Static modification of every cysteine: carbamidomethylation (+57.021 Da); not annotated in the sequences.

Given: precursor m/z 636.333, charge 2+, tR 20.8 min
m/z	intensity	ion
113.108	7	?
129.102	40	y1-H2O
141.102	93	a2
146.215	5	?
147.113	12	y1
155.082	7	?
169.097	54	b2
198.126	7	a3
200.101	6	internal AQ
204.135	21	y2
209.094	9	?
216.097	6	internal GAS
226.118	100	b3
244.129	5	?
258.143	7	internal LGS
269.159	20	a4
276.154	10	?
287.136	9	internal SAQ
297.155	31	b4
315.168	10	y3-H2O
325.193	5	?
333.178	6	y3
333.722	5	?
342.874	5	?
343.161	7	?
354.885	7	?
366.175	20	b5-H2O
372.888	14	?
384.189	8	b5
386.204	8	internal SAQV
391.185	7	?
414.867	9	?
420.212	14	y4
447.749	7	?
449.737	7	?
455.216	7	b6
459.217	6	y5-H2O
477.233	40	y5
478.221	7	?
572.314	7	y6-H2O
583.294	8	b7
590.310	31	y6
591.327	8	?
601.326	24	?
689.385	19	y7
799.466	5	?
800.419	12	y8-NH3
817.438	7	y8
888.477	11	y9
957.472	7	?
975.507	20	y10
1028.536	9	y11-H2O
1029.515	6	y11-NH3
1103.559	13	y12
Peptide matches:
1) (+26)-AAGASAQVLGSEGK (confidence 85%)
Modifications: an acetaldehyde adduct on the N-terminus
Calculated mass: 1270.6517 Da
Intensity explained: 80%
From protein: Large ribosomal subunit protein uL2 (rplB, Q97SV2)
Measured neutral mass: 1270.651 Da
Order not fixed by the main ion series: A1-A2

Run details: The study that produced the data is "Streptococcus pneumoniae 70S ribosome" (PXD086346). The sample was taken from Streptococcus pneumoniae TIGR4. The study checks for ribosomal protein bL27 and its N-terminal processing in purified 70S ribosomes of Streptococcus pneumoniae. Ribosomes from wild-type TIGR4 are compared with those from a TIGR4 mutant lacking the Prp protease, one run each. Recorded for this sample: strain: TIGR4; material: purified 70S ribosome; genotype: wild type; extract: in-gel trypsin digest, three gel slices. The protease used was trypsin. The peptides were measured on Q Exactive HF.